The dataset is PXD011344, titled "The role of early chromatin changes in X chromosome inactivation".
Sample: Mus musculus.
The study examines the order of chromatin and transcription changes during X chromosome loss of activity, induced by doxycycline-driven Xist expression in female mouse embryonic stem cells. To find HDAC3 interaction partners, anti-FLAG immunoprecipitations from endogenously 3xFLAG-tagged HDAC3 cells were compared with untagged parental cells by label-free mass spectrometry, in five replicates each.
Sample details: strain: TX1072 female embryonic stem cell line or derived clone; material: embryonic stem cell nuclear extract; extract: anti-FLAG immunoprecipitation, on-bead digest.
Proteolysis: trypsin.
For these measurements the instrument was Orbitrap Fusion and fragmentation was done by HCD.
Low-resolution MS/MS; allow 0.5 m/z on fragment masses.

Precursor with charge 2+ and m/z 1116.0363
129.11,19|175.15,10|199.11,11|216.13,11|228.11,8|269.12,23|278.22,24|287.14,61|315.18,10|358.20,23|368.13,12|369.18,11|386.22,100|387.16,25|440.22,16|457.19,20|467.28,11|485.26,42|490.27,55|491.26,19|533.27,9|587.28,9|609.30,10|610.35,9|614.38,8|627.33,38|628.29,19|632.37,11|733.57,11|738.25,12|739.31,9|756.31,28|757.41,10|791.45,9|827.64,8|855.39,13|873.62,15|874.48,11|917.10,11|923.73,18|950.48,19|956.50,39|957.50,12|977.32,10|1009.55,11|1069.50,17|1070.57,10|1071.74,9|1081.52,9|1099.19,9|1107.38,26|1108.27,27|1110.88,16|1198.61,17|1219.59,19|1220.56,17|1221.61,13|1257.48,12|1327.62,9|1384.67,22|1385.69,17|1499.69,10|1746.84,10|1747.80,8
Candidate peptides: {"ASQVVFTNGEEITVEHPDMK": "99%"}
Modifications: none | Theoretical neutral mass: 2230.0576 Da | Error: +0.2 ppm | Explained intensity: 67% | Backbone bonds with an ion: 14 of 19 | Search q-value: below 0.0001 | From protein: Kinesin-like protein KIF14 (Kif14, L0N7N1) | Observed mass: 2230.058 Da | Residues the ladder does not order: A1-Q3, T7-N8, P17-D18, M19-K20
Ion assignments:
* 129.11 = y1-H2O
* 269.12 = b3-H2O
* 278.22 = y2
* 287.14 = b3
* 358.20 = a4
* 368.13 = b4-H2O
* 386.22 = b4
* 387.16 = b4 M+1
* 467.28 = b5-H2O
* 485.26 = b5
* 490.27 = y4
* 491.26 = y4 M+1
* 609.30 = y5-H2O
* 614.38 = b6-H2O
* 627.33 = y5
* 628.29 = y5 M+1
* 632.37 = b6
* 738.25 = y6-H2O
* 756.31 = y6
* 757.41 = y6 M+1
* 855.39 = y7
* 923.73 = y16^2
* 956.50 = y8
* 957.50 = y8 M+1
* 1069.50 = y9
* 1070.57 = y9 M+1
* 1107.38 = p-H2O^2
* 1198.61 = y10
* 1327.62 = y11
* 1384.67 = y12
* 1385.69 = y12 M+1
* 1746.84 = y15
* 1747.80 = y15 M+1